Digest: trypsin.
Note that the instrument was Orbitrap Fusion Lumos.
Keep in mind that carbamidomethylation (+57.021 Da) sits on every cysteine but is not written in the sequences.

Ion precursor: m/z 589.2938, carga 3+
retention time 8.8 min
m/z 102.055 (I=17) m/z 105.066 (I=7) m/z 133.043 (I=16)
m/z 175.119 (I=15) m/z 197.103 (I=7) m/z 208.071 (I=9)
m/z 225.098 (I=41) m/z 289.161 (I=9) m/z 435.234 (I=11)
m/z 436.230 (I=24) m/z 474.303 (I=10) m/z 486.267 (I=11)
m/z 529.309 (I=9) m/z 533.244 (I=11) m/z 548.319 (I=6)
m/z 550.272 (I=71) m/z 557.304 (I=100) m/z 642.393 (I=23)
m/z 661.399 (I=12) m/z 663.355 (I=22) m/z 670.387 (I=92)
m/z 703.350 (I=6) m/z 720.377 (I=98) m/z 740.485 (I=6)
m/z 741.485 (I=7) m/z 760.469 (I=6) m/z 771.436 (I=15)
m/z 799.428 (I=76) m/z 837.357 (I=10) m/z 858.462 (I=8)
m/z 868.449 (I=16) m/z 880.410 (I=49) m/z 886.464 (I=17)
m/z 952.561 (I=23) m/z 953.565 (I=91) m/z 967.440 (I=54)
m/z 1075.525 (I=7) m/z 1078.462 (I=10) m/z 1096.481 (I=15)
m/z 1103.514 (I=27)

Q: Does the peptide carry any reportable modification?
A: Modifications to report: none.

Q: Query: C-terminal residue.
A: R, that is, arginine.

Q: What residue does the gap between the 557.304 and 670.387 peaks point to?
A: They sit 113.083 apart, and that matches leucine or isoleucine (L/I) (residue mass 113.084).

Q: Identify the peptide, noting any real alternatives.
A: RVETALESCGLNFNR, confident

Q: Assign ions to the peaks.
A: 175.119 [y1], 289.161 [y2], 436.230 [y3], 550.272 [y4], 663.355 [y5], 720.377 [y6], 880.410 [y7], 967.440 [y8], 1096.481 [y9], 486.267 [b4], 557.304 [b5], 670.387 [b6], 799.428 [b7], 886.464 [b8], 1103.514 [b10], 533.244 [y4-NH3], 703.350 [y6-NH3], 1078.462 [y9-H2O], 868.449 [b8-H2O], 529.309 [a5], 642.393 [a6], 771.436 [a7], 858.462 [a8], 1075.525 [a10], 102.055 [immonium E], 133.043 [immonium C(cam)]

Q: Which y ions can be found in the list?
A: y1, y2, y3, y4, y5, y6, y7, y8 and y9.